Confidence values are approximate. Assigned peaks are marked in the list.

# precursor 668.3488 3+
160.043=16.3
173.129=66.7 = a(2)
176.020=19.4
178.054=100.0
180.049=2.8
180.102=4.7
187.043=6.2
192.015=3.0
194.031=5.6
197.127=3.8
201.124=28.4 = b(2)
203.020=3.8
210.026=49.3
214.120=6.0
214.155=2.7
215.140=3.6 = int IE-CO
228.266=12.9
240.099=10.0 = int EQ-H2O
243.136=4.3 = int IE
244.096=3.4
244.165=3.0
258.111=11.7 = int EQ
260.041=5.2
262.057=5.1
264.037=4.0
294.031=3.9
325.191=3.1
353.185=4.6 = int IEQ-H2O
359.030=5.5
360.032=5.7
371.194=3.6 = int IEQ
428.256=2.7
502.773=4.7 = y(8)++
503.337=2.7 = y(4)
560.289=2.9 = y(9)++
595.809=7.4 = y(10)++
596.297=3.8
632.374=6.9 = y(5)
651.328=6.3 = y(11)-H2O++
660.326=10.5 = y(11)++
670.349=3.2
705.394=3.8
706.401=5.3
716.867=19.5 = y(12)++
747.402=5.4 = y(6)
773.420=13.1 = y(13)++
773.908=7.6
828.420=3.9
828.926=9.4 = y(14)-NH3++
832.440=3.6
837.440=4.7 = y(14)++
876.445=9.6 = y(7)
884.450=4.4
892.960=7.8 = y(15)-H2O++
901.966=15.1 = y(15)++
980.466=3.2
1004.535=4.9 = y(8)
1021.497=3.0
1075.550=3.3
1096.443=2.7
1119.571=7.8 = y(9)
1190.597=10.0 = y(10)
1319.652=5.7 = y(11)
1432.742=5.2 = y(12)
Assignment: SIEQILEADKEDESLRK [firm, 99%]
Molecular formula: C84H143N23O33; Calculated monoisotopic mass: 2002.0219 Da; Mass error: +1.3 ppm; Cleavages seen: 12 of 16; Neutral mass: 2002.025 Da; Residues whose order the peaks leave open: S1-I2, S14-K17

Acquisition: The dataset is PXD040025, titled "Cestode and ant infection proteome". The specimen is from Temnothorax nylanderi. For digestion, trypsin was used. The instrument in this experiment was Q Exactive HF; ions were fragmented by HCD.